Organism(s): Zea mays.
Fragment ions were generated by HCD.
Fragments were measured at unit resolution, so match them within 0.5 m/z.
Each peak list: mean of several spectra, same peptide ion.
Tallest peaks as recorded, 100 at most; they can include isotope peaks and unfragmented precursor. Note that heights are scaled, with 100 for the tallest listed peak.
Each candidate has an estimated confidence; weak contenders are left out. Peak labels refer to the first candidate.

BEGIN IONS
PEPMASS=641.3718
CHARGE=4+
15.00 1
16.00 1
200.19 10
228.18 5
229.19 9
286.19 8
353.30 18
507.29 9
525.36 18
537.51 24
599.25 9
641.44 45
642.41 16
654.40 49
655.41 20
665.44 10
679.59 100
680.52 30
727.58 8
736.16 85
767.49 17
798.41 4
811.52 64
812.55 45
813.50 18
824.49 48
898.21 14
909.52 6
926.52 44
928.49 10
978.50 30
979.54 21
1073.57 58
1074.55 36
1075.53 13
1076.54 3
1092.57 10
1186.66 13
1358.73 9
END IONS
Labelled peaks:
811.52,y7
926.52,y8
1073.57,y9
1186.66,y10
1358.73,y12
679.59,y12^2+
525.36,b5
654.40,b6
767.49,b7
824.49,b8
978.50,b10
909.52,y8-NH3
727.58,y13-H2O^2+
507.29,b5-H2O
537.51,y9^2+ or b11-H2O^2+
655.41,b6 isotope
979.54,b10 isotope
1074.55,y9 isotope
Assignment: KPLSVELGPGILGN[Deamidated]IFDGIQRPLK [good, 95%]
Modified residues: deamidation on N14
Explained intensity: 61%
Bond coverage: 10 of 23
From protein: V-type proton ATPase catalytic subunit A (P49087)
Protein positions: 25-48
Protein's organism: Zea mays
Order not shown by the fragments: K1-V5, P9-G10, G13-N14, G18-K24